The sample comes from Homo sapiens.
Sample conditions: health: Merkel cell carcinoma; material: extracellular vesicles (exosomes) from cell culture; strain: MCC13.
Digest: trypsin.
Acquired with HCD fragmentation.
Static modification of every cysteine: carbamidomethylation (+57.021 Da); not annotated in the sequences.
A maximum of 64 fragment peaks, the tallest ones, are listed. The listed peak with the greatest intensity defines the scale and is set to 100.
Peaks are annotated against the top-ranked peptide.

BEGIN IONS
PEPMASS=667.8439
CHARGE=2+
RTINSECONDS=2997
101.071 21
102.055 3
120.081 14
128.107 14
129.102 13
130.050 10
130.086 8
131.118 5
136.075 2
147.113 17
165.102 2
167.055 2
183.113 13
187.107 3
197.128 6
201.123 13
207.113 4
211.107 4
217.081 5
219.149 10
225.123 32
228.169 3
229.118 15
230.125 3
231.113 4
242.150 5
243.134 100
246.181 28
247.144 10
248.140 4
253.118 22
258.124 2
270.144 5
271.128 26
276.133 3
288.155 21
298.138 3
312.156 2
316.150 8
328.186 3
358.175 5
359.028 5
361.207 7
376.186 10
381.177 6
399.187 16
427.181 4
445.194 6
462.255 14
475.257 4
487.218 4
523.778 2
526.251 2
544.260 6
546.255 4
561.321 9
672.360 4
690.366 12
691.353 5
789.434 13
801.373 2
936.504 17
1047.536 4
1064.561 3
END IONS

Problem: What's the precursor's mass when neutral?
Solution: 1333.673 Da. Working: subtract the proton mass 1.00728 from the m/z, then multiply by 2.

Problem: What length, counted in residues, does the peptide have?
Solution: The peptide has 11 residues.

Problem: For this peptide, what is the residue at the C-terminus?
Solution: Lysine (K)

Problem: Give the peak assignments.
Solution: y1 +K 147.113, y2 +V 246.181, y3 +D 361.207, y4 +T 462.255, y5 +V 561.321, y6 +E 690.366, y7 +V 789.434, y8 +F 936.504, y9 +Q 1064.561, b2 +[Acetyl]-DL 271.128, b3 +Q 399.187, b4 +F 546.255, y1-H2O 129.102, y1-NH3 130.086, y2-H2O 228.169, y6-H2O 672.360, y9-NH3 1047.536, y9-H2O++ 523.778, b2-H2O 253.118, b3-H2O 381.177, a1 130.050, a2 243.134, int. VT-H2O 183.113, int. VT 201.123, int. VE-H2O 211.107, int. TD 217.081, int. FV-CO 219.149, int. VE 229.118, int. LQ 242.150, int. FV 247.144, int. QF-CO 248.140, int. QF 276.133, int. VTD-H2O 298.138, int. VTD 316.150, int. VEV 328.186, int. FVE-H2O 358.175, int. FVE 376.186, int. EVTD 445.194, int. FVEV 475.257, Q immonium 101.071, E immonium 102.055, F immonium 120.081

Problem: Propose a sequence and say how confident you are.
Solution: [Acetyl]-DLQFVEVTDVK
Confidence: 99%

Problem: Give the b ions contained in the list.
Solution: b2, b3 and b4.

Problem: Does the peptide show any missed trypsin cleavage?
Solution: No site was missed.

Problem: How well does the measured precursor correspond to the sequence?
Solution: The theoretical value, m/z 667.8456, yields a relative error of -2.5 ppm.